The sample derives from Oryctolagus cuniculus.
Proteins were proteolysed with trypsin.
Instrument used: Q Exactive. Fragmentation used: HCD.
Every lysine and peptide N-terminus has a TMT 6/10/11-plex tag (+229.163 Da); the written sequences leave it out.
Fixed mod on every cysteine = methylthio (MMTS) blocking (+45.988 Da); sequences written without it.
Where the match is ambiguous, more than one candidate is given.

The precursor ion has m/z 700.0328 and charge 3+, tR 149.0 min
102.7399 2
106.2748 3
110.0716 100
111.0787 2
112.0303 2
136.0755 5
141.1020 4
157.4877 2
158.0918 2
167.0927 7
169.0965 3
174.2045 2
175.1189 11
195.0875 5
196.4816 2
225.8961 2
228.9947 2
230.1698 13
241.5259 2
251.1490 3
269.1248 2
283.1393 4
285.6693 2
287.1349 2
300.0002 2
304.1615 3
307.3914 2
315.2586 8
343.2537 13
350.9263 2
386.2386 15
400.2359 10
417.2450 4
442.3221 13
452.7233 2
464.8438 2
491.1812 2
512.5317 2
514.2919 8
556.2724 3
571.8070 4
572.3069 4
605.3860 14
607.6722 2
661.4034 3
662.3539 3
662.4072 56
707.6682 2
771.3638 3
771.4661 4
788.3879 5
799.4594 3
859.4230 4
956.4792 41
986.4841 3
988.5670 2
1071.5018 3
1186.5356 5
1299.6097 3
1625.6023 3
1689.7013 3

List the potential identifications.
1. IVYGHLDDPANQEIER [0.99]

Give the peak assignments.
175.1189 y1 | 304.1615 y2 | 417.2450 y3 | 788.3879 y6 | 859.4230 y7 | 956.4792 y8 | 1071.5018 y9 | 1186.5356 y10 | 1299.6097 y11 | 343.2537 b1 | 442.3221 b2 | 605.3860 b3 | 662.4072 b4 | 799.4594 b5 | 400.2359 b5++ | 514.2919 b7++ | 571.8070 b8++ | 158.0918 y1-NH3 | 287.1349 y2-NH3 | 771.3638 y6-NH3 | 315.2586 a1 | 771.4661 a5 | 141.1020 int(PA-CO) | 167.0927 int(GH-CO) | 169.0965 int(PA) | 195.0875 int(GH) | 251.1490 int(HL) | 283.1393 int(PAN) | 110.0716 immonium H | 136.0755 immonium Y | 230.1698 whole tag | 572.3069 b8++ M+1

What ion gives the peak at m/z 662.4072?
Peak m/z 662.4072 -> b4: the first 4 residues (IVYG), charge 1+.

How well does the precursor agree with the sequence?
The mass error is +3.4 ppm, as the calculated m/z is 700.0304.

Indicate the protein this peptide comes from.
Aconitate hydratase, mitochondrial (ACO2, G1TUX2), residues 87 to 102.